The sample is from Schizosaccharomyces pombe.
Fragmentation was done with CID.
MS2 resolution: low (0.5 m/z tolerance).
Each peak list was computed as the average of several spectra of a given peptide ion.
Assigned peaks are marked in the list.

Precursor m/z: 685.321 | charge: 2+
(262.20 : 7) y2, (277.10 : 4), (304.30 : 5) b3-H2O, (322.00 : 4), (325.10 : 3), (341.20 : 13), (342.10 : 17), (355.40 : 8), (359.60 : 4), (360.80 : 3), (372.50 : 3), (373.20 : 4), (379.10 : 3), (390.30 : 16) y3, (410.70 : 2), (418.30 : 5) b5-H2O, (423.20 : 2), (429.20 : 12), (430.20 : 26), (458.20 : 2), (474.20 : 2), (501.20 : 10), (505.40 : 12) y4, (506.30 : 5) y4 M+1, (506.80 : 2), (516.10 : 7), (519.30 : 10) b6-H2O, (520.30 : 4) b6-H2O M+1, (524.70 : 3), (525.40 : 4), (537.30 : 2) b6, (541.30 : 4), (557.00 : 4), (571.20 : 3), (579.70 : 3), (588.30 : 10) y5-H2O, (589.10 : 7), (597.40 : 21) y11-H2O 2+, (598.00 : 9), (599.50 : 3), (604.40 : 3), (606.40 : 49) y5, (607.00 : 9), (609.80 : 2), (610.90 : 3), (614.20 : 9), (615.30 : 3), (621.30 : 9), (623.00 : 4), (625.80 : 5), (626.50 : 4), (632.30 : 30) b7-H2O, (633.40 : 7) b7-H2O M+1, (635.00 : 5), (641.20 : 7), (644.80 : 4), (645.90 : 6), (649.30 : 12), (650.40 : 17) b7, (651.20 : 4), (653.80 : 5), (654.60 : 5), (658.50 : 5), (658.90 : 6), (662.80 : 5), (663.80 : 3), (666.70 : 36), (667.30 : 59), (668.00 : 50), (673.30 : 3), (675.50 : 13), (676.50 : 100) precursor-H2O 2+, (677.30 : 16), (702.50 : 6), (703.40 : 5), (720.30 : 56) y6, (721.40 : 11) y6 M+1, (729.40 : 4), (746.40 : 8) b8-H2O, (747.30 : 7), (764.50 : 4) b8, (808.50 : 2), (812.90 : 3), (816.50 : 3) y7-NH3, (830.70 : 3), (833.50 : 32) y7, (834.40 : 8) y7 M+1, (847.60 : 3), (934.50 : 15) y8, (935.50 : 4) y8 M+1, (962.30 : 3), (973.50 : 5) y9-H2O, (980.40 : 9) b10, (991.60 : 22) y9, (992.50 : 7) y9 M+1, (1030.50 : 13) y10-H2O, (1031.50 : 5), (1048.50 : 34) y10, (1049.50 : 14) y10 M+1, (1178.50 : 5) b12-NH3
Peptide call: TGYGGTLNTDQSR
ID confidence: confident, 99%
Close rivals: none
Mods: none | Molecular formula: C55H88N18O23 | Matched intensity: 52% | Bonds covered: 9 of 12 | Order not fixed by the main ion series: T1-Y3, S12-R13